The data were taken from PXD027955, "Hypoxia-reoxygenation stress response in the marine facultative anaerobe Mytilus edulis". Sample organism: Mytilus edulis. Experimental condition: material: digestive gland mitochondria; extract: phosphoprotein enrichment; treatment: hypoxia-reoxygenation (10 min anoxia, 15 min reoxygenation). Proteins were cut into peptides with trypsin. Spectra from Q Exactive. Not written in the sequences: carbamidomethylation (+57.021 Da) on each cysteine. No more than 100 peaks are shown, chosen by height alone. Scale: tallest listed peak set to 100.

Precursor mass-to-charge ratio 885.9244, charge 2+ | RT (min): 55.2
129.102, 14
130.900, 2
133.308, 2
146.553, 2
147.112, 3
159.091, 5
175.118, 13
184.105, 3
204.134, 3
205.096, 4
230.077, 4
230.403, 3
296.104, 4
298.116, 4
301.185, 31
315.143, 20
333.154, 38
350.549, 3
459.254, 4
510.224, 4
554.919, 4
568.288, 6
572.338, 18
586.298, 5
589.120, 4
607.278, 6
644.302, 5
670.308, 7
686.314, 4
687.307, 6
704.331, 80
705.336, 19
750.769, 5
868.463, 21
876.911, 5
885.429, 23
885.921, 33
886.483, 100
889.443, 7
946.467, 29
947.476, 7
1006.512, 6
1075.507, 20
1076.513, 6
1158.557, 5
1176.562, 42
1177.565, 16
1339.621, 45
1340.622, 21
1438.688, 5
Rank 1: FGQVYTEGGKPPGYDR (0.99)
Mods: none
Molecular formula: C80H115N21O25
Precursor mass error: -1.7 ppm
Share of listed intensity explained: 61%
Backbone bonds with an ion: 11 of 15
Protein match: Dolichyl-diphosphooligosaccharide--protein glycosyltransferase subunit STT3A (MEDL_68495, A0A8S3VH14)
Precursor neutral mass: 1769.834 Da
Order not fixed by the main ion series: F1-G2, G9-K10, G13-D15
Interpreted peaks: 175.118 (y1+) | 510.224 (y4+) | 607.278 (y5+) | 704.331 (y6+) | 889.443 (y8+) | 946.467 (y9+) | 1075.507 (y10+) | 1176.562 (y11+) | 1339.621 (y12+) | 670.308 (y12++) | 1438.688 (y13+) | 205.096 (b2+) | 333.154 (b3+) | 686.314 (y6-H2O+) | 687.307 (y6-NH3+) | 1158.557 (y11-H2O+) | 315.143 (b3-H2O+) | 876.911 (precursor-H2O++) | 885.921 (precursor++) | 705.336 (y6+ 13C) | 947.476 (y9+ 13C) | 1076.513 (y10+ 13C) | 1177.565 (y11+ 13C) | 1340.622 (y12+ 13C)